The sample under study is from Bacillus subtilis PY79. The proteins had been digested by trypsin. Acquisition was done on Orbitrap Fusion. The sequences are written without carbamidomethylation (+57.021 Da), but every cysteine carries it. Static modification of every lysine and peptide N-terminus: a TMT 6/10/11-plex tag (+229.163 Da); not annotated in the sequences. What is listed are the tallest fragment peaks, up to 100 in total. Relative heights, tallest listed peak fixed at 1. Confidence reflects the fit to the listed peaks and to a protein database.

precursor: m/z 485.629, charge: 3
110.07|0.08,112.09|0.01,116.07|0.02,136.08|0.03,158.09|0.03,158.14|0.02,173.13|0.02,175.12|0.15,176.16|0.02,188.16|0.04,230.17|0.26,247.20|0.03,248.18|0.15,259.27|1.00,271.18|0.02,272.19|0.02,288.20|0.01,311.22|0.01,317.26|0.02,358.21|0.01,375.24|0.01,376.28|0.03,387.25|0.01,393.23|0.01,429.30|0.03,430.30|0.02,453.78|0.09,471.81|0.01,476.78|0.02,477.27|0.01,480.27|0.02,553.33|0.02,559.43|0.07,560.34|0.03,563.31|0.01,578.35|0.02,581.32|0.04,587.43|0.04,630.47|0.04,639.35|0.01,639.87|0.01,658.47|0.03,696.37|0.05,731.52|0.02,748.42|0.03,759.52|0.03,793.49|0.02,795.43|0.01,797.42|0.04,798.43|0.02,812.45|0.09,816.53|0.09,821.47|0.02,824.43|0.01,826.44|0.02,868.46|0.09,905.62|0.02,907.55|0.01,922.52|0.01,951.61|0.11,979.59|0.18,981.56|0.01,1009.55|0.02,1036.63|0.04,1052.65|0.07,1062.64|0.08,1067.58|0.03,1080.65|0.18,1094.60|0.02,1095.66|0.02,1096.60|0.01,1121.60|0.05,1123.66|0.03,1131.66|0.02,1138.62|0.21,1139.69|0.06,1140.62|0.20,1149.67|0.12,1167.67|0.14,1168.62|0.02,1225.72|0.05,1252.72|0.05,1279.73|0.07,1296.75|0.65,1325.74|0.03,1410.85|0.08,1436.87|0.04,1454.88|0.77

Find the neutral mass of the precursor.
M = (m/z − 1.00728) × 3 = 1453.865 Da.

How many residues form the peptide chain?
Peptide length = 9 residues.

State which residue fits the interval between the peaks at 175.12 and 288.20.
The interval measures 113.08 and matches leucine or isoleucine (L/I), residue mass 113.08.

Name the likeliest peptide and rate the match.
KATGYTSIR, secure, 99%

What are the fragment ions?
ion	m/z
R-NH3 immonium	112.09
Y immonium	136.08
y1-NH3	158.09
y1	175.12
intact tag	230.17
y2-NH3	271.18
y2	288.20
y3-NH3	358.21
y3	375.24
a1	559.43
b1	587.43
a2	630.47
y5	639.35
b2	658.47
y6	696.37
a3	731.52
b3	759.52
y7	797.42
b4	816.53
y8	868.46
a5	951.61
b5	979.59
a6	1052.65
b6-H2O	1062.64
b6	1080.65
b7-H2O	1149.67
precursor	1454.88